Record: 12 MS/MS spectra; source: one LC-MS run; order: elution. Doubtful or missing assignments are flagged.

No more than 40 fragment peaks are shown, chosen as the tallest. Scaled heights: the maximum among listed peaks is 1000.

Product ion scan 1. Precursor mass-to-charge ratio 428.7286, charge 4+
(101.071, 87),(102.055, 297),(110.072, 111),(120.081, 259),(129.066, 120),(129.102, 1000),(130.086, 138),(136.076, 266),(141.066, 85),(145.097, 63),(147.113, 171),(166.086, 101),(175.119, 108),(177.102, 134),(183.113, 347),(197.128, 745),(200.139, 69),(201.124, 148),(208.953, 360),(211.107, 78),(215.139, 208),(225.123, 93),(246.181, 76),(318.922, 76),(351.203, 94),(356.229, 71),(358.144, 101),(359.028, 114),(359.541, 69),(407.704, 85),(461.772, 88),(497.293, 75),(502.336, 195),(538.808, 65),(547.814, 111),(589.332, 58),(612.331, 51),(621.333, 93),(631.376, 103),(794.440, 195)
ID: ELEVM[Oxidation]TAKYEGAKVK
Assignment confidence: very high, 99%
Modifications: oxidation on M5; Share of listed intensity explained: 50%
Explained peaks:
y1-H2O: 129.102
a1: 102.055
immonium Y: 136.076
a2: 215.139
y5: 502.336
y7: 794.440
y1: 147.113
y1-NH3: 130.086
y10++: 547.814
y6: 631.376
b2-H2O: 225.123
y11++: 621.333
y8++: 461.772
y2: 246.181
y9++: 497.293
int(GAKV): 356.229
y10-H2O++: 538.808
y11-CH4SO++: 589.332
y11-H2O++: 612.331

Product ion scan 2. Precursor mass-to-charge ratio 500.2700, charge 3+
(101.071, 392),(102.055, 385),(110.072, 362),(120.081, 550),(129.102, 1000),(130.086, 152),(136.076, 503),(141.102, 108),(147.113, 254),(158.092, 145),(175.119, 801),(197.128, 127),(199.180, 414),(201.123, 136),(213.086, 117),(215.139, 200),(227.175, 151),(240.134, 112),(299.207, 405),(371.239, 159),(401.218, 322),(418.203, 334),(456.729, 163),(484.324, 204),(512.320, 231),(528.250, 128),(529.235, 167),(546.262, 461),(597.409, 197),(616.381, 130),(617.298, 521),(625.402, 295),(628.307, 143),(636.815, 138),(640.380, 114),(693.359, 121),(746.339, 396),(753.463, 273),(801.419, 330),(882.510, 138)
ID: LLRELQEAQNER
Assignment confidence: very high, 99%
Modifications: none; Share of listed intensity explained: 54%
Explained peaks:
y1: 175.119
y5: 617.298
y4: 546.262
a2: 199.180
y6: 746.339
immonium Q: 101.071
immonium E: 102.055
y3: 418.203
b5: 625.402
b6: 753.463
b4: 512.320
a4: 484.324
a5: 597.409
y4-NH3: 529.235
b2: 227.175
y1-NH3: 158.092
y10-NH3++: 628.307
y10++: 636.815
b7: 882.510
y4-H2O: 528.250
y11++: 693.359

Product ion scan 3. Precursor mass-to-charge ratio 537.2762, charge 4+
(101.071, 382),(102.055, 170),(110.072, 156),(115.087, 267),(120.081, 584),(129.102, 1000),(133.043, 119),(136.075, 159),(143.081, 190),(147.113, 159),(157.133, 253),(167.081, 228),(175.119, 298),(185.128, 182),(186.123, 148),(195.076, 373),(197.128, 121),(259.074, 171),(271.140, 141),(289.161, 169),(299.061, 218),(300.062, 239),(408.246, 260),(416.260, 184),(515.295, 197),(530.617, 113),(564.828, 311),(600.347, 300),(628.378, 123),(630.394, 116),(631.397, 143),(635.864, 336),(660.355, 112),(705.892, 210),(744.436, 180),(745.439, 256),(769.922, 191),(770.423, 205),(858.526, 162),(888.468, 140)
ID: AAQLC[Carbamidomethyl]GAGM[Oxidation]AAVVDKIRENR
Assignment confidence: high, 90%
Modifications: carbamidomethylation on C5 and oxidation on M9; Share of listed intensity explained: 34%
Explained peaks:
immonium Q: 101.071
y11++: 635.864
y9++: 564.828
y10++: 600.347
y1: 175.119
a2: 115.087
y6++: 408.246
y8++: 515.295
b2: 143.081
immonium E: 102.055
y2: 289.161
b3: 271.140
immonium C(cam): 133.043

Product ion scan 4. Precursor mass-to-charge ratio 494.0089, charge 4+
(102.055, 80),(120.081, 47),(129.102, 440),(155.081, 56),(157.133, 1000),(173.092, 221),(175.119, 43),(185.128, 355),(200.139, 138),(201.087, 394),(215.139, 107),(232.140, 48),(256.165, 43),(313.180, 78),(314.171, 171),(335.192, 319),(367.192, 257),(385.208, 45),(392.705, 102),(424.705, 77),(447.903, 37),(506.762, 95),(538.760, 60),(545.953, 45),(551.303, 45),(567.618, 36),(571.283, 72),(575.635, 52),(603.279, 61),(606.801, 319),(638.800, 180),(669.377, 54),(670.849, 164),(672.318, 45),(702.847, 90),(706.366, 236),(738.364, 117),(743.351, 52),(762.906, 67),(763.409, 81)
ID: ALAEIAKAELDDTPM[Oxidation]RGR
Assignment confidence: very high, 99%
Modifications: oxidation on M15; Share of listed intensity explained: 80%
Explained peaks:
a2: 157.133
int(AE): 201.087
b2: 185.128
y6-CH4SO++: 335.192
y11-CH4SO++: 606.801
y6++: 367.192
y13-CH4SO++: 706.366
int(AE-CO): 173.092
y11++: 638.800
int(LAE): 314.171
y12-CH4SO++: 670.849
int(AK): 200.139
y13++: 738.364
y7-CH4SO++: 392.705
y9-CH4SO++: 506.762
y12++: 702.847
immonium E: 102.055
y7++: 424.705
y10-CH4SO++: 571.283
y10++: 603.279
y9++: 538.760
y6-CH4SO: 669.377
y2: 232.140
b4: 385.208
y1: 175.119
b3: 256.165

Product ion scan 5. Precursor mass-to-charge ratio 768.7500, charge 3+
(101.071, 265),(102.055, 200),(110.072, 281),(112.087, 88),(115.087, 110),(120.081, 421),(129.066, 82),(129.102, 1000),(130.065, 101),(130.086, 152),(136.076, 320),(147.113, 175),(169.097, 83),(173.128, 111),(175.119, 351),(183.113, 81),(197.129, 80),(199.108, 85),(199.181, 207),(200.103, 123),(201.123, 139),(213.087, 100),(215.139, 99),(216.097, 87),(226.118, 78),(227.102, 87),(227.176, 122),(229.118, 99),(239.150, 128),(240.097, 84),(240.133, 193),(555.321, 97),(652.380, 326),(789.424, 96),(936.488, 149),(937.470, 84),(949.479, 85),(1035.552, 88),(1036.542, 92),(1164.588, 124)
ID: QKLTAQVEQLEVFQREQTK picked at isotope +1
Assignment confidence: high, 90%
Modifications: none; Share of listed intensity explained: 51%
Explained peaks:
y1-H2O: 129.102
b2-H2O++: 120.081
b6-H2O: 652.380
a1: 101.071
immonium E: 102.055
b2-NH3: 240.133
y1: 147.113
y1-NH3: 130.086
y7: 936.488
b2-H2O: 239.150
y9: 1164.588
y6: 789.424
immonium R-NH3: 112.087
y8: 1035.552

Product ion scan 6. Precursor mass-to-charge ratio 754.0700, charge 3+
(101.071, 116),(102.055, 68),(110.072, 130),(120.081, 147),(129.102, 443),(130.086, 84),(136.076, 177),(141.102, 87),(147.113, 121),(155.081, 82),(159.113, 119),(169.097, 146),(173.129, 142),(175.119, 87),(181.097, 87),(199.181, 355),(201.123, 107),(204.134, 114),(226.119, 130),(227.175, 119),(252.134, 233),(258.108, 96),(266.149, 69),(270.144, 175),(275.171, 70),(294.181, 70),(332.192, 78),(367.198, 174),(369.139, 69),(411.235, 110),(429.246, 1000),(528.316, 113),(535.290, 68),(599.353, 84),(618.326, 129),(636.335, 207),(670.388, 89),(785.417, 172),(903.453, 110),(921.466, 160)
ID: SVPPATPATPTSPATVDAAVPGAGK
Assignment confidence: high, 90%
Modifications: none; Share of listed intensity explained: 59%
Explained peaks:
y5: 429.246
y1-H2O: 129.102
int(PAT-H2O): 252.134
int(PAT): 270.144
int(PPAT): 367.198
y9: 785.417
b2-H2O: 169.097
int(PGA): 226.119
y1: 147.113
a2: 159.113
y2: 204.134
y6: 528.316
int(DAA): 258.108
y8: 670.388
y7: 599.353
y1-NH3: 130.086
y4: 332.192
y3: 275.171
int(VPP): 294.181
b3-H2O: 266.149
b6-H2O: 535.290

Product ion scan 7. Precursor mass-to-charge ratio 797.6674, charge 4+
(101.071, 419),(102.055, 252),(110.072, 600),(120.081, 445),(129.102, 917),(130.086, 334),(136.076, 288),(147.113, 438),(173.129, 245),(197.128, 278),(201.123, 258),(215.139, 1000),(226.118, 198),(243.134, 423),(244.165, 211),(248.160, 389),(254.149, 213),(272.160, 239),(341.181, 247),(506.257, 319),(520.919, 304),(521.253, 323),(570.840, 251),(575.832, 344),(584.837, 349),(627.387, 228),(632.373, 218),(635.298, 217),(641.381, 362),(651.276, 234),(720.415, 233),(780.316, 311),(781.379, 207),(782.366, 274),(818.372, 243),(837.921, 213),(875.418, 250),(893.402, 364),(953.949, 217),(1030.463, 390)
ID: ELVDRKKDALLSALSIQNYHLEC[Carbamidomethyl]NETK
Assignment confidence: high, 90%
Modifications: carbamidomethylation on C23; Share of listed intensity explained: 70%
Explained peaks:
a2: 215.139
y1-H2O: 129.102
immonium H: 110.072
y1: 147.113
b2: 243.134
immonium Q: 101.071
y8: 1030.463
y2: 248.160
y7: 893.402
b11++: 641.381
b10++: 584.837
b10-H2O++: 575.832
y1-NH3: 130.086
y6: 780.316
immonium Y: 136.076
int(LS): 201.123
a1: 102.055
int(LS-CO): 173.129
y13++: 818.372
int(LSA): 272.160
y5: 651.276
b13++: 720.415
b11-H2O++: 632.373
y16++: 953.949
int(LSA-H2O): 254.149

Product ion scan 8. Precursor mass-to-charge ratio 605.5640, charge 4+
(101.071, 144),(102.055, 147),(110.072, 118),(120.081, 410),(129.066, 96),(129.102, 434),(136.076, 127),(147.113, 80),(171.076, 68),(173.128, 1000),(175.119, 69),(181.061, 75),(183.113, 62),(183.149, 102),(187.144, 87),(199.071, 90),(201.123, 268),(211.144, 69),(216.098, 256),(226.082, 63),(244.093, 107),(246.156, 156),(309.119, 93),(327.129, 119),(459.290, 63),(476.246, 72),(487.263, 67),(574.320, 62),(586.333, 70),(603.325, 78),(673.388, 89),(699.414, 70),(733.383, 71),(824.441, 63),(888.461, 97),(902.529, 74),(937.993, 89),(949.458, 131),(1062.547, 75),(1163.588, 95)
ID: SLESQVENLQKTLSEKETEAR
Assignment confidence: very high, 99%
Modifications: none; Share of listed intensity explained: 45%
Explained peaks:
a2: 173.128
b2: 201.123
y2: 246.156
immonium E: 102.055
immonium Q: 101.071
y8: 949.458
y15++: 888.461
y10: 1163.588
y16++: 937.993
y9: 1062.547
y4: 476.246
y6: 733.383
y1: 175.119
b2-H2O: 183.113

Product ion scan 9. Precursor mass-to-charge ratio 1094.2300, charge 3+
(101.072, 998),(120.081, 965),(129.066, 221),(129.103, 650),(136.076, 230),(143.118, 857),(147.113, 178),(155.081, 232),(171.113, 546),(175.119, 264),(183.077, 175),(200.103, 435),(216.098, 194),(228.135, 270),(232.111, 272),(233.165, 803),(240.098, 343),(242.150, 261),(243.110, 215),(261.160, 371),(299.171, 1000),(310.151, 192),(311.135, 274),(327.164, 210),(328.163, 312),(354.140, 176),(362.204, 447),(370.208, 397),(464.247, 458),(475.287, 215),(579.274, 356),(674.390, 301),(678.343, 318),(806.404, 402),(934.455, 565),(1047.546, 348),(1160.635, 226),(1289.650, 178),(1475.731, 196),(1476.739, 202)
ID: AVQAQGGESQQEAQRLQAQLNELQAQLSQK picked at isotope +1
Assignment confidence: low, 60%
Explained peaks:
b3: 299.171
immonium Q: 101.072
a2: 143.118
y1-H2O: 129.103
b2: 171.113
y3: 362.204
b4: 370.208
int(QAQ): 328.163
y6: 674.390
y4: 475.287
int(QGG): 243.110
y1: 147.113

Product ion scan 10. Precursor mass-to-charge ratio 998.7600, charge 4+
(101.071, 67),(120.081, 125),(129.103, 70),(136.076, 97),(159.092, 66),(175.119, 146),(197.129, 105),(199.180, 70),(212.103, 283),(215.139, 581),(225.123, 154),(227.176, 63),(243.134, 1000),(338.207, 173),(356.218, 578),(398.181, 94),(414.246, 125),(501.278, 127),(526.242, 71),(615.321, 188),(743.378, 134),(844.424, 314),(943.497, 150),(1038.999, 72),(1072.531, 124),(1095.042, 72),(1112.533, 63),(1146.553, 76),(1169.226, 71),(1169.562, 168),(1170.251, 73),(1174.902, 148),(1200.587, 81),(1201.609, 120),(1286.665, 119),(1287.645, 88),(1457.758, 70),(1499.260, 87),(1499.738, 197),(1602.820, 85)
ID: ELLLPNWQGSGSHGLTIAQRDDGVFVQEVTQNSPAAR picked at isotope +1
Assignment confidence: high, 90%
Modifications: none; Share of listed intensity explained: 81%
Explained peaks:
b2: 243.134
a2: 215.139
b3: 356.218
y8: 844.424
int(PN): 212.103
y6: 615.321
b3-H2O: 338.207
b2-H2O: 225.123
y9: 943.497
y33+++: 1174.902
y1: 175.119
y7: 743.378
y5: 501.278
immonium F: 120.081
y4: 414.246
y10: 1072.531
y22++: 1201.609
y24++: 1286.665
int(PNW): 398.181
y29++: 1499.260
y15: 1602.820
y11: 1200.587
int(PNWQ): 526.242
int(LL-CO): 199.180
immonium Q: 101.071
immonium W: 159.092
int(LL): 227.176

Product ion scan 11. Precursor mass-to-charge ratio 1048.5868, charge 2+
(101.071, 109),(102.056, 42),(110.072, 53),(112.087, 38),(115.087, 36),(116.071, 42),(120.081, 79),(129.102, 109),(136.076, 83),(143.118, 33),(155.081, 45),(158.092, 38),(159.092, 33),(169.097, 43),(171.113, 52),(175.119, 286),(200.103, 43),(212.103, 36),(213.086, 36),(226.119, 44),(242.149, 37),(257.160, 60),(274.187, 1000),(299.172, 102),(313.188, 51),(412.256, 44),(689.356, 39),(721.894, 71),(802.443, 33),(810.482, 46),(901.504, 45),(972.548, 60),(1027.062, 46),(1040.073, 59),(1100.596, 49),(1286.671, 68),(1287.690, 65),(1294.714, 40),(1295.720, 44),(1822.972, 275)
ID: VAQLLERWQAVLAQTDVR
Assignment confidence: very high, 99%
Modifications: none; Share of listed intensity explained: 80%
Explained peaks:
y2: 274.187
y1: 175.119
b16: 1822.972
immonium Q: 101.071
b3: 299.172
y12++: 721.894
y11: 1286.671
y2-NH3: 257.160
y9: 972.548
prec-NH3++: 1040.073
b2: 171.113
int(AQL): 313.188
y10: 1100.596
b7: 810.482
y8: 901.504
b11 iso1: 1295.720
b4: 412.256
int(AQ): 200.103
immonium E: 102.056
b11: 1294.714
y6: 689.356
y1-NH3: 158.092
immonium R-NH3: 112.087
int(QL): 242.149
immonium W: 159.092
y7: 802.443
a2: 143.118

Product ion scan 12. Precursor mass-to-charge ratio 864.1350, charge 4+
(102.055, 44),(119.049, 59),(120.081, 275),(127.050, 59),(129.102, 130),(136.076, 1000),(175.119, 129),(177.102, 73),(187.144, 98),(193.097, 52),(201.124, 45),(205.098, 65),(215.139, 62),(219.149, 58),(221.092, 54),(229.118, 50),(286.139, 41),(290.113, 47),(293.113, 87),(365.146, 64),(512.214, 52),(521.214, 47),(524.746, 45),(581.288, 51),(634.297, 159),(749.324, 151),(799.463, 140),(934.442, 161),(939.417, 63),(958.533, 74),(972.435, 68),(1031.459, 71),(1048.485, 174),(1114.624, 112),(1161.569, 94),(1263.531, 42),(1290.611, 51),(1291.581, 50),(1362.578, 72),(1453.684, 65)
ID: N[Deamidated]GYGFVEFDDLRDADDAVYELNGKDLC[Carbamidomethyl]GER
Assignment confidence: high, 90%
Modifications: deamidation on N1 and carbamidomethylation on C27; Share of listed intensity explained: 70%
Explained peaks:
immonium Y: 136.076
immonium F: 120.081
y9: 1048.485
y8: 934.442
y5: 634.297
y6: 749.324
y1: 175.119
y10: 1161.569
int(YE): 293.113
int(GF-CO): 177.102
y9-NH3: 1031.459
y12: 1453.684
int(GF): 205.098
int(GY): 221.092
int(GY-CO): 193.097
y10++: 581.288
y11: 1290.611
int(VE): 229.118
y4: 521.214
int(VE-CO): 201.124
y9++: 524.746
immonium E: 102.055
int(DAV): 286.139

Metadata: The sample analysed here came from Homo sapiens. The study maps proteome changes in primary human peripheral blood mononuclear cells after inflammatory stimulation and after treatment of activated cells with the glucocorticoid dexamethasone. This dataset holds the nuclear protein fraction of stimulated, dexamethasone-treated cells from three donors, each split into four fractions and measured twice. Experimental condition: material: peripheral blood mononuclear cells; treatment: inflammatory stimulation plus dexamethasone; extract: nuclear proteins; method: Q Exactive LC-MS/MS. The protease used was trypsin. Method used for fragmentation: HCD.